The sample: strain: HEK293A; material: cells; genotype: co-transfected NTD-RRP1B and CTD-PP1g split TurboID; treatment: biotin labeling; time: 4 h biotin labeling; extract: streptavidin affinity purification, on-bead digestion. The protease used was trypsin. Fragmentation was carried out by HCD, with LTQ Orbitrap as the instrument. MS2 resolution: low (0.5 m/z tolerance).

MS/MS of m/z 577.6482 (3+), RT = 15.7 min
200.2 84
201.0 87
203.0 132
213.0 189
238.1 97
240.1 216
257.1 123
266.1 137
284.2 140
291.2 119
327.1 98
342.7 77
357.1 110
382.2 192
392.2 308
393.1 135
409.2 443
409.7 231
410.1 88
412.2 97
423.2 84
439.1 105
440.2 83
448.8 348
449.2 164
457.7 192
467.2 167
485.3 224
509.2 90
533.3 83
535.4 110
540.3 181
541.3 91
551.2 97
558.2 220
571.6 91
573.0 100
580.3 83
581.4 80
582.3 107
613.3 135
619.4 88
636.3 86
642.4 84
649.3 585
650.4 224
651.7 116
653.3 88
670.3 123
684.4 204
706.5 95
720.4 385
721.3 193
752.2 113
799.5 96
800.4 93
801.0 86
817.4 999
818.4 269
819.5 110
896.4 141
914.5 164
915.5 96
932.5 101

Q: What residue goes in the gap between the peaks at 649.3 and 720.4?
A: The two peaks differ by 71.1; this matches alanine (A), residue mass 71.0.

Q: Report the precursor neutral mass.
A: Take the m/z, subtract 1.00728, multiply what remains by 3, and you get 1729.923 Da.

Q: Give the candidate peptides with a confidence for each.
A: ETAKQKLDPAASVTGSK (confidence 99%)

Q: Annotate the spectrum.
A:
m/z 213.0: b2-H2O
m/z 291.2: y3
m/z 392.2: y4
m/z 409.2: y9^2
m/z 412.2: b4-H2O
m/z 448.8: b8-H2O^2
m/z 457.7: b8^2 or y10-H2O^2
m/z 540.3: b5-H2O
m/z 558.2: b5
m/z 649.3: y7
m/z 650.4: y7 iso1
m/z 670.3: b13^2
m/z 720.4: y8
m/z 721.3: y8 iso1
m/z 799.5: b7
m/z 817.4: y9
m/z 818.4: y9 iso1
m/z 896.4: b8-H2O
m/z 914.5: b8
m/z 915.5: b8 iso1
m/z 932.5: y10